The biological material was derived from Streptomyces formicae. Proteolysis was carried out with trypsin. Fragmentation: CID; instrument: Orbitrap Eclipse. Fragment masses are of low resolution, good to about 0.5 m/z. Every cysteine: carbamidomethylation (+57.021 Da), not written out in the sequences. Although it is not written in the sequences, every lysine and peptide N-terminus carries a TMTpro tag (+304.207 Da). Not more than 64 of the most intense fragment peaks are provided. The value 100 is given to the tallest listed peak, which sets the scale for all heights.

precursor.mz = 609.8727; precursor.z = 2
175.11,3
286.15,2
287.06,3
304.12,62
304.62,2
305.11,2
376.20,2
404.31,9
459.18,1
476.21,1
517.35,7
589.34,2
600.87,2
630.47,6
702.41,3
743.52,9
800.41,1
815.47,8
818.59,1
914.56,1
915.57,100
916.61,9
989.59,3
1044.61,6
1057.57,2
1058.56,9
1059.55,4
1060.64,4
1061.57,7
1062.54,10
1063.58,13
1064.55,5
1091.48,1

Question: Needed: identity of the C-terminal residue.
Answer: R = arginine.

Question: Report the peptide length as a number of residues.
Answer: Number of residues: 8.

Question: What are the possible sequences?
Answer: {"VILIGDER": 0.99}

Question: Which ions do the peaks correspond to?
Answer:
175.11: y1 +R
304.12: y2 +E
476.21: y4 +GD
702.41: y6 +LI
815.47: y7 +I
404.31: b1 +V
517.35: b2 +I
630.47: b3 +L
743.52: b4 +I
915.57: b6 +GD
1044.61: b7 +E
287.06: y2-NH3
459.18: y4-NH3
376.20: a1
600.87: prec-H2O++
916.61: b6 isotope

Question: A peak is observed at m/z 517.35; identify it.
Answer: The m/z 517.35 peak is b2, meaning the first 2 residues (VI), charge 1+.